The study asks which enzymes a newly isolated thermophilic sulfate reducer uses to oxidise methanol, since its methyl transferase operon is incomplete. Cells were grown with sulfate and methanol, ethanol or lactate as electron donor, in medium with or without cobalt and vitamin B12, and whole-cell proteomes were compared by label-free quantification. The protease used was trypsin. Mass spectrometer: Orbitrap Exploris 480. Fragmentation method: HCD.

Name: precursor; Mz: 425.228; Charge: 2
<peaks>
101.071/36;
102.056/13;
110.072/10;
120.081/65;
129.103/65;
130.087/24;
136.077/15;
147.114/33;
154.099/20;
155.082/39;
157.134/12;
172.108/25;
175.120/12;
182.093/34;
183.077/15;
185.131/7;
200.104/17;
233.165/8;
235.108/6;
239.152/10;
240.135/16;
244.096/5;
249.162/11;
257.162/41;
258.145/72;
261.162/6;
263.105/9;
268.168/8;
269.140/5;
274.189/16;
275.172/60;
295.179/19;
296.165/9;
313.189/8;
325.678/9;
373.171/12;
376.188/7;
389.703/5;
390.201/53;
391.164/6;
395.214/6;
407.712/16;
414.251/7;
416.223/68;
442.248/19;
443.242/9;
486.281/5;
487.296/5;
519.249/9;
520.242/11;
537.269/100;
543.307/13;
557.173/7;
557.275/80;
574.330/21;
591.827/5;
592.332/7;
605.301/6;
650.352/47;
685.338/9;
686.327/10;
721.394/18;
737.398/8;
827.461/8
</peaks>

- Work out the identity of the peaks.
  147.114 → y1+
275.172 → y2+
390.201 → y3+
537.269 → y4+
269.140 → y4++
650.352 → y5+
325.678 → y5++
721.394 → y6+
200.104 → b2+
313.189 → b3+
129.103 → y1-H2O+
130.087 → y1-NH3+
257.162 → y2-H2O+
258.145 → y2-NH3+
373.171 → y3-NH3+
520.242 → y4-NH3+
182.093 → b2-H2O+
183.077 → b2-NH3+
295.179 → b3-H2O+
296.165 → b3-NH3+
442.248 → b4-H2O+
557.275 → b5-H2O+
685.338 → b6-H2O+
686.327 → b6-NH3+
101.071 → a1+
172.108 → a2+
416.223 → precursor-H2O++
157.134 → internal AL-CO
185.131 → internal AL
233.165 → internal LF-CO
235.108 → internal FD-CO
244.096 → internal DQ
261.162 → internal LF
263.105 → internal FD
376.188 → internal LFD
391.164 → internal FDQ
120.081 → imm F

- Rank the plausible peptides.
  QALFDQK
Reliability: 99%

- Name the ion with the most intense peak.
  m/z 537.269 is identified as y4+, representing the last 4 residues (FDQK), charge 1+.

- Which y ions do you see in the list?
  y1, y2, y3, y4, y5 and y6.

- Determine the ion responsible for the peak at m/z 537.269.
  Identity of m/z 537.269: y4+ - the last 4 residues (FDQK), charge 1+.